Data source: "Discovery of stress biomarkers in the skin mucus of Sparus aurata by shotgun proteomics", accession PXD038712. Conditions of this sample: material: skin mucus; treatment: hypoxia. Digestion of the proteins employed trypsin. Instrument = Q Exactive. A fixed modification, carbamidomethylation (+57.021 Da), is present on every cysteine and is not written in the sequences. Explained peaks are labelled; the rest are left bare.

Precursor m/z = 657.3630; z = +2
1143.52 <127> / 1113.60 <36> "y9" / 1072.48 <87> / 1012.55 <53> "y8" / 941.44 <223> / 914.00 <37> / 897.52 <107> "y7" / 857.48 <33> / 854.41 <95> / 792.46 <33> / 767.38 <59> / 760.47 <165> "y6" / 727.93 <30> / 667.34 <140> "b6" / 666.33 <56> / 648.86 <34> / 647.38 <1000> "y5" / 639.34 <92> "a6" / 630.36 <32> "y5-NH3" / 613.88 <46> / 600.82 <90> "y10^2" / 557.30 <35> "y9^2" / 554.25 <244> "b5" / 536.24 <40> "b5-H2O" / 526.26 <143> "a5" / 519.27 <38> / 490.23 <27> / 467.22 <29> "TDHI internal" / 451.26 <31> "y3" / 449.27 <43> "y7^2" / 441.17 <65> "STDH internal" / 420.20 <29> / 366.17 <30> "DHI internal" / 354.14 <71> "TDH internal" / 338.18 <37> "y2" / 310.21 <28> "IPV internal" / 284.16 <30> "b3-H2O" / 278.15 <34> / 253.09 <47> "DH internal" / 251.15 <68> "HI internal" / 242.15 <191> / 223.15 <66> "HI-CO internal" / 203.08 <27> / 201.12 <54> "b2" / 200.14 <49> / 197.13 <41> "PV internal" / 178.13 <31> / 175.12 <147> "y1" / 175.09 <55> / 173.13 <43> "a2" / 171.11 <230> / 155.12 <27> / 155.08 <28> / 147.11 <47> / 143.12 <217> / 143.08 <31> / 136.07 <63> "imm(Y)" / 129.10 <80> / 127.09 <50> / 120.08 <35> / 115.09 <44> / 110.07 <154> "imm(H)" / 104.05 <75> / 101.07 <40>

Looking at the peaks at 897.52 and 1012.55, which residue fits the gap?
A gap of 115.03 fits aspartate (D), residue mass 115.03.

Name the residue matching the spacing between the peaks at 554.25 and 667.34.
The distance between the peaks is 113.09, which fits the residue mass of leucine or isoleucine (L/I), 113.08.

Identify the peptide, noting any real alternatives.
- LSTDHIPVLYR, 99%

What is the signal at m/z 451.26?
It is y3 at m/z 451.26: the last 3 residues (LYR), charge 1+.

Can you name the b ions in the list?
b2, b5 and b6.